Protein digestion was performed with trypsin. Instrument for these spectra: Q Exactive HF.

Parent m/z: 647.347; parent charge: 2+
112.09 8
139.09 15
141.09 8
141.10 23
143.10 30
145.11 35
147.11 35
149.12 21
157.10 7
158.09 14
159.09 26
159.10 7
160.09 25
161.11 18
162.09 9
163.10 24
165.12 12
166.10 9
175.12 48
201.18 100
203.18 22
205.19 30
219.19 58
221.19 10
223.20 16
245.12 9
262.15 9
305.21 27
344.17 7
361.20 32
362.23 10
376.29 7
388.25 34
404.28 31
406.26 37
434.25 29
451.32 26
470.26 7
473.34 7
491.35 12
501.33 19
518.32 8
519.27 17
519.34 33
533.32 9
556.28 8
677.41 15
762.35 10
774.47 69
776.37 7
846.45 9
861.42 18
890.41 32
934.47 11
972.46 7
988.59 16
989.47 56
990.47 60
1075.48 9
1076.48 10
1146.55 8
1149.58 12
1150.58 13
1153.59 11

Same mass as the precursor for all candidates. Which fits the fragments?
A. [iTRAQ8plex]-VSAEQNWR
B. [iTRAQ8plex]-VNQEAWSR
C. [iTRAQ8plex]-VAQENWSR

Final answer: B, [iTRAQ8plex]-VNQEAWSR. Matched b and y ions per candidate: 4 for A, 8 for B and 5 for C.

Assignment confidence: 99%
Peak labels: R-NH3 immonium = 112.09, y(1)-NH3 = 158.09, W immonium = 159.09, y(1) = 175.12, y(2)-NH3 = 245.12, y(2) = 262.15, whole tag = 305.21, a(1) = 376.29, b(1) = 404.28, b(2) = 518.32, y(4) = 519.27, y(6) = 776.37, b(5) = 846.45, y(7) = 890.41